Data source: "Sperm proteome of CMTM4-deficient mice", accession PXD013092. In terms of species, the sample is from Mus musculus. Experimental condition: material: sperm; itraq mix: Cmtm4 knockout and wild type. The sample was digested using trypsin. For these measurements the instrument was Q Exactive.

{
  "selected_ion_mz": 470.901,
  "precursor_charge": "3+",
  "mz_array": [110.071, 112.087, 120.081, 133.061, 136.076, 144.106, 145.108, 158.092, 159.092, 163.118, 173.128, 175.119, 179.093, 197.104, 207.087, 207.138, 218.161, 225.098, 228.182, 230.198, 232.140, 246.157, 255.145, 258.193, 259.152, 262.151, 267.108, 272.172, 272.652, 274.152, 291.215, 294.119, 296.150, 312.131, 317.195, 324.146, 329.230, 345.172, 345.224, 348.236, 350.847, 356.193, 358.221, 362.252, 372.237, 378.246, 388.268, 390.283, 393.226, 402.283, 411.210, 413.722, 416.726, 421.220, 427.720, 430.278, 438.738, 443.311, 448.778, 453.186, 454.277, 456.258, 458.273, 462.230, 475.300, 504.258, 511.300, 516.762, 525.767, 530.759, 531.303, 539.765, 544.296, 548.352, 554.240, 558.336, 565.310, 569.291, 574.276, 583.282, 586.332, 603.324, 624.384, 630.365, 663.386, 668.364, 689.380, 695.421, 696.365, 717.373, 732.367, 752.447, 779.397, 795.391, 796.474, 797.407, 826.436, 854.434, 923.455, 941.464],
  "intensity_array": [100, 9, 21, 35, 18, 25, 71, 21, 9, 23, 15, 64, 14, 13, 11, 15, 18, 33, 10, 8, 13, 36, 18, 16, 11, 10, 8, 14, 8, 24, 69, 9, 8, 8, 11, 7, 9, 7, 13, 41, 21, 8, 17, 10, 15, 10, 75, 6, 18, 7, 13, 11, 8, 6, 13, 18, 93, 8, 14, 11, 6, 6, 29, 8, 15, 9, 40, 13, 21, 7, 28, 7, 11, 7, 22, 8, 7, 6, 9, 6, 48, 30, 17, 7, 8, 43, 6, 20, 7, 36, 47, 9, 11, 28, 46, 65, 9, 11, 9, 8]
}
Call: (itraq4)-IAEQMHSHSIN (prob. 99%)
Mods: an iTRAQ 4-plex tag on the N-terminus
Share of listed intensity explained: 24%
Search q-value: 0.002
Protein: ATP-dependent 6-phosphofructokinase, platelet type (Pfkp, Q9WUA3)
Protein positions: 490-500
Observed mass: 1409.681 Da
Cleavage: one end was not made by the enzyme
Order not shown by the fragments: none
Annotation:
  133.061 y1
  258.193 b1
  329.230 b2
  458.273 b3
  586.332 b4
  717.373 b5
  854.434 b6
  427.720 b6^2+
  941.464 b7
  539.765 b8^2+
  583.282 b9^2+
  923.455 b7-18
  462.230 b7-18^2+
  530.759 b8-18^2+
  574.276 b9-18^2+
  230.198 a1
  430.278 a3
  558.336 a4
  689.380 a5
  826.436 a6
  110.071 Imm-H
  145.108 cleaved tag